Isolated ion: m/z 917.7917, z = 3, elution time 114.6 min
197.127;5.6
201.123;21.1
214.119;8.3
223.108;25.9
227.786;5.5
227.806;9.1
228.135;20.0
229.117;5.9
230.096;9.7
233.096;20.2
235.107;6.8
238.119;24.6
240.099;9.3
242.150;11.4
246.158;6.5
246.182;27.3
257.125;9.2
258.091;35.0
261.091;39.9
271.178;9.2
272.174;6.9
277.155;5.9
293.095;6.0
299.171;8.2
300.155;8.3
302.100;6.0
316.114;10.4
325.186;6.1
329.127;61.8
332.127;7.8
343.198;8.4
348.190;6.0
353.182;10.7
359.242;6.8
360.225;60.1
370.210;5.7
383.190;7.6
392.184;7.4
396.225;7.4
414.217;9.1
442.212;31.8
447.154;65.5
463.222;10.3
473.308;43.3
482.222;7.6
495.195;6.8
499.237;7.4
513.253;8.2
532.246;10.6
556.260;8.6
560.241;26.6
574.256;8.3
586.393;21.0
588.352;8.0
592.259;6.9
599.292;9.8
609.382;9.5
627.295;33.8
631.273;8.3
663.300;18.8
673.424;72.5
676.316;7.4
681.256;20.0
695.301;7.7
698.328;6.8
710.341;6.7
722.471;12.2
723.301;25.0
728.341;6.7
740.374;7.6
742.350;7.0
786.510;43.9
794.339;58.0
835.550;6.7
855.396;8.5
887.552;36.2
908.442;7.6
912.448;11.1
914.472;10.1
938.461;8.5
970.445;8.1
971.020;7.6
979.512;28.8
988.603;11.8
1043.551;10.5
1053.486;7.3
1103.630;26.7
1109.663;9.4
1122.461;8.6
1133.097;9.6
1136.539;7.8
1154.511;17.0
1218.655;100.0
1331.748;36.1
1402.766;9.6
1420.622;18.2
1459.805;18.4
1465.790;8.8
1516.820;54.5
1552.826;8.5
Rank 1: MEADIYAPC[Carbamidomethyl]ALGGAIN[Deamidated]DTTLSLLNVK, near certain, 99%
Modified residues: carbamidomethylation on C9 and deamidation on N16
Calculated mass: 2750.3507 Da
Share of listed intensity explained: 68%
Backbone bonds with an ion: 21 of 25
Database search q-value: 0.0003
Precursor neutral mass: 2750.353 Da
Ion assignments:
201.12  int LS
214.12  int NV
228.14  int LN
229.12  int DI
230.10  int PC[Carbamidomethyl]-CO
233.10  a2
235.11  int YA
242.15  int ALG
246.18  y2
258.09  int PC[Carbamidomethyl]
261.09  b2
277.16  int IY
299.17  int ALGG
300.16  int ADI
316.11  int EAD
329.13  int APC[Carbamidomethyl]
332.13  b3
343.20  y3-NH3
348.19  int IYA
360.23  y3
392.18  int DIY
442.21  int PC[Carbamidomethyl]AL
447.15  b4
463.22  int ADIY
473.31  y4
499.24  int PC[Carbamidomethyl]ALG
532.25  a5
560.24  b5
586.39  y5
673.42  y6
723.30  b6
786.51  y7
794.34  b7
887.55  y8
979.51  y19^2
988.60  y9
1103.63  y10
1122.46  b10
1218.66  y11
1331.75  y12
1402.77  y13
1420.62  b14
1459.81  y14
1516.82  y15

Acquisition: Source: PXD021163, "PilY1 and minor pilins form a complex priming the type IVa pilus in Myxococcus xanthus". The sample originates from Myxococcus xanthus DK 1622. Recorded for this sample: strain: DK1622 derivative. Digestion enzyme: trypsin. Instrument used: Q Exactive.